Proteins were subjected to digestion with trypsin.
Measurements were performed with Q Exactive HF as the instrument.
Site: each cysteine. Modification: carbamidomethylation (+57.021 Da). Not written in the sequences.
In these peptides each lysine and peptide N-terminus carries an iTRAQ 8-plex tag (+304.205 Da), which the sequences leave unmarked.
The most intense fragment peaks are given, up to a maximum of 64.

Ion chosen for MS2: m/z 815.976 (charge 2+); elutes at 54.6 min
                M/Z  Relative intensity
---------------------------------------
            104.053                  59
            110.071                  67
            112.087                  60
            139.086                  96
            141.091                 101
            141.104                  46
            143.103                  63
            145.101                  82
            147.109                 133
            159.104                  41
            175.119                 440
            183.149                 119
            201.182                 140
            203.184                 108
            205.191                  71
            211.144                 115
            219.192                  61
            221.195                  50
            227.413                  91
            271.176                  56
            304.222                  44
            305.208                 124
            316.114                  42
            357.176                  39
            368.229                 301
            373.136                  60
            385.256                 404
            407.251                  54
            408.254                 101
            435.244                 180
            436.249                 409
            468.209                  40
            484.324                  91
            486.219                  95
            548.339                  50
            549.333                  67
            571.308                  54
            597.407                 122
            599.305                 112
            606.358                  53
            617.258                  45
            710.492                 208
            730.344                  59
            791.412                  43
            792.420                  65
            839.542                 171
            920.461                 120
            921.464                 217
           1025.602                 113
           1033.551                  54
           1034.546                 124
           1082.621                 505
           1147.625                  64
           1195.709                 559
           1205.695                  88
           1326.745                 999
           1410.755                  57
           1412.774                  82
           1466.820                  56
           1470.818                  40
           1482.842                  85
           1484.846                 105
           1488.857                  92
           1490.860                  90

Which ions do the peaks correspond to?
| m/z | ion |
|---|---|
| 175.12 | y(1)+ +R |
| 385.26 | y(3)+ +PL |
| 484.32 | y(4)+ +V |
| 597.41 | y(5)+ +L |
| 710.49 | y(6)+ +I |
| 839.54 | y(7)+ +E |
| 1025.60 | y(9)+ +GE |
| 1082.62 | y(10)+ +G |
| 1195.71 | y(11)+ +L |
| 436.25 | b(1)+ +M |
| 549.33 | b(2)+ +L |
| 606.36 | b(3)+ +G |
| 792.42 | b(5)+ +GE |
| 921.46 | b(6)+ +E |
| 1034.55 | b(7)+ +I |
| 1147.63 | b(8)+ +L |
| 271.18 | y(2)-NH3+ |
| 368.23 | y(3)-NH3+ |
| 408.25 | a(1)+ |
| 183.15 | PL-CO internal |
| 211.14 | PL internal |
| 316.11 | GEE internal |
| 357.18 | LGGE internal |
| 373.14 | GGEE internal |
| 104.05 | M immonium |
| 112.09 | R-NH3 immonium |

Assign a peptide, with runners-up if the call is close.
MLGGEEILVPLR
Match confidence: 99%

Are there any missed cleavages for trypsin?
There are none.

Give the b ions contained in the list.
b1, b2, b3, b5, b6, b7 and b8.

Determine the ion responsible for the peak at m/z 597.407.
m/z 597.407 represents y(5)+, namely the last 5 residues (LVPLR), charge 1+.